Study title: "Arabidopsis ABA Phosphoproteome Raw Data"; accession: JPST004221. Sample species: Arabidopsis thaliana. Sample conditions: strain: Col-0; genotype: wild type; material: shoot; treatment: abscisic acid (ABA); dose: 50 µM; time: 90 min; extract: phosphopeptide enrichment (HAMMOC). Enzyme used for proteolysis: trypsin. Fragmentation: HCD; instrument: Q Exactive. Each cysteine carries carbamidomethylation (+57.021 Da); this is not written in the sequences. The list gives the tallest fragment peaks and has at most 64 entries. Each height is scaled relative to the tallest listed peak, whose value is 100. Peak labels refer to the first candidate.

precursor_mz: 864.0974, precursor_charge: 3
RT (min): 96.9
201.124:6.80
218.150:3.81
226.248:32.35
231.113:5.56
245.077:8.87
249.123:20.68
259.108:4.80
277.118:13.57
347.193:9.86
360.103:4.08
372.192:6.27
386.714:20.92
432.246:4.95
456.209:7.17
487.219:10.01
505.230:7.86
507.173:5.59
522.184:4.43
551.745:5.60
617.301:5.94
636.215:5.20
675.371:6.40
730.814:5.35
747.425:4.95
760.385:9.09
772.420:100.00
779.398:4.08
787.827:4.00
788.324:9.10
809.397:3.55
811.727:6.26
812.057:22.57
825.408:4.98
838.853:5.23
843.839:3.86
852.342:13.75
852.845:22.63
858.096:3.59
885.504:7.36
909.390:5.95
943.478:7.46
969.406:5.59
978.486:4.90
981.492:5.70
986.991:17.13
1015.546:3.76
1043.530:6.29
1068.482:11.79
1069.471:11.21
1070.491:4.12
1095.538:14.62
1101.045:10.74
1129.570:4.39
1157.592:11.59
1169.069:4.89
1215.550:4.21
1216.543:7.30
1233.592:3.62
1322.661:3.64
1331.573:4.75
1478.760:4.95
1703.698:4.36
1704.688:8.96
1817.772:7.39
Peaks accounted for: a2 = 249.123, b2-H2O = 259.108, b2 = 277.118, y3 = 347.193, b3-H2O = 372.192, b4-H2O = 487.219, b4 = 505.230, y7 = 747.425, p-H2O+++ = 858.096, y18++ = 943.478, y19-NH3++ = 978.486, y9 = 981.492, y19++ = 986.991, y20++ = 1043.530, y10 = 1095.538, y21++ = 1101.045, y22++ = 1157.592, y12 = 1322.661, y14 = 1478.760
Possible sequences: {"EFLDISGNHVGVNINSM[Oxidation]TSLVAEK": 0.90}
Molecular formula: C111H180N30O39S
Calculated mass: 2589.2745 Da
Precursor mass error: -1.6 ppm
Explained intensity: 28%
Precursor neutral mass: 2589.270 Da
Residues the ladder does not order: E1-F2, G7-V10, G11-V12, N13-I14, S16-M17, T18-V21, A22-K24